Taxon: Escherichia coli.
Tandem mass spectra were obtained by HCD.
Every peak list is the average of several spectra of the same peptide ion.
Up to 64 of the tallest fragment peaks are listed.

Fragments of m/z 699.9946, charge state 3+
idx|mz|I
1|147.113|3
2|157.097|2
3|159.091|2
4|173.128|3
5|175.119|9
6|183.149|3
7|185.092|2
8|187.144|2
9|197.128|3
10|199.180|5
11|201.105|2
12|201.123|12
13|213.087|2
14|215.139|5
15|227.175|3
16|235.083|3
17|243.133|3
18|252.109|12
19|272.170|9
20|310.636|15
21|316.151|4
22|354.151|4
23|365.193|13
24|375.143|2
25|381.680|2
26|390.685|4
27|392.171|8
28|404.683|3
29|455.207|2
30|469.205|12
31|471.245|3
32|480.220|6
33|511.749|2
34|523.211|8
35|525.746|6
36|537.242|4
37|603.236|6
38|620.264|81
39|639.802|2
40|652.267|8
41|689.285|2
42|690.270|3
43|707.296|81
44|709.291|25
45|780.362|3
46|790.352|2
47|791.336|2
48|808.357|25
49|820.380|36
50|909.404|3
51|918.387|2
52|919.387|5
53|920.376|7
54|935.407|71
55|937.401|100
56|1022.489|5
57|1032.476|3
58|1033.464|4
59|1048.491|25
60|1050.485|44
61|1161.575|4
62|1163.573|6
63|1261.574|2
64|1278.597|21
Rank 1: NHLN(deam)GN(deam)GVEIIDISPMGC(cam)R
ID confidence: 99%
Competing matches: n/a
Modifications: deamidation on N4, deamidation on N6 and carbamidomethylation on C18; Elemental formula: C86H140N26O31S2; Species: Escherichia coli; Residues the ladder does not order: N1-H2, G17-C18
Fragment assignments: b9+ (937.401), y6+ (707.296), y5+ (620.264), y8+ (935.407), b10+ (1050.485), y7+ (820.380), y9+ (1048.491), b7+ (709.291), b8+ (808.357), b12+ (1278.597), y5++ (310.636), b3+ (365.193), int(IS) (201.123), b2+ (252.109), b9++ (469.205), y1+ (175.119), y3+ (392.171), y4+ (523.211), b6+ (652.267), b9-NH3+ (920.376), b10++ (525.746), y5-NH3+ (603.236), b4+ (480.220), b11+ (1163.573), int(II-CO) (199.180), b9-H2O+ (919.387), a10+ (1022.489), int(EI-CO) (215.139), int(DIS) (316.151), y10+ (1161.575), b10-NH3+ (1033.464), y6++ (354.151), b5+ (537.242), int(EI) (243.133), y6-NH3+ (690.270), b8++ (404.683), int(II) (227.175), b10-H2O+ (1032.476), a8+ (780.362), b2-NH3+ (235.083), a9+ (909.404), int(IS-CO) (173.128), int(EIID) (471.245), b12-NH3+ (1261.574), y3-NH3+ (375.143), b12++ (639.802), y6-H2O+ (689.285), b8-NH3+ (791.336), int(GV) (157.097), b8-H2O+ (790.352), int(SP) (185.092), y8-NH3+ (918.387)